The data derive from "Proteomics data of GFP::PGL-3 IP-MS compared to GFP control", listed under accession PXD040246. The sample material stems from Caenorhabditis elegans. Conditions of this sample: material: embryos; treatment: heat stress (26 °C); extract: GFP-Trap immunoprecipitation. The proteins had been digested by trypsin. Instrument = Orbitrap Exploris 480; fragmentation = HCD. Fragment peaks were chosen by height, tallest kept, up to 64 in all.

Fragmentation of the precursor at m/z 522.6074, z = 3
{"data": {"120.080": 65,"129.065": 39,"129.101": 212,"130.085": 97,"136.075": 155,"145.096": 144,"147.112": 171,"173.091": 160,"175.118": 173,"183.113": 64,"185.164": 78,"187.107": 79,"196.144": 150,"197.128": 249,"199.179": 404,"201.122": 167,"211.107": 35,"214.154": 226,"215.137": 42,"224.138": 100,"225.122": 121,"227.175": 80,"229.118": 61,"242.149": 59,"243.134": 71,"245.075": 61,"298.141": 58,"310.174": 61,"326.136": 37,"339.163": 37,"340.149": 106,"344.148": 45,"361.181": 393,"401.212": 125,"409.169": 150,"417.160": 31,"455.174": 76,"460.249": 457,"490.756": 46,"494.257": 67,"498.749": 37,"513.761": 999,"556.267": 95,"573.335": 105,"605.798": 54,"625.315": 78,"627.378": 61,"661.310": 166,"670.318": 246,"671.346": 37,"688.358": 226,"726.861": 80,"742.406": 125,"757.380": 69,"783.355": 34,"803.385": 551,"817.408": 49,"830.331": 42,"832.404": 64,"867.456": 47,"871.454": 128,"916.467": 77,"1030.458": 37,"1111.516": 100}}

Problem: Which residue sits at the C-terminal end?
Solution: Lysine, K.

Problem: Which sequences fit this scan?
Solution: LIEVDENKSDIYK [very high]

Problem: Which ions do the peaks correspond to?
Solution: y1-H2O 129.101, y1-NH3 130.085, Imm-Y 136.075, y1 147.112, a2 199.179, b2 227.175, y2 310.174, y8²⁺ 498.749, y9²⁺ 556.267, y10²⁺ 605.798, y5 625.315, y11-H2O²⁺ 661.310, y11²⁺ 670.318, y12²⁺ 726.861, y7 867.456, y9 1111.516

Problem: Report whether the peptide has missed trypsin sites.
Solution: The peptide has 1, after K8.

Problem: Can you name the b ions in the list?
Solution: b2.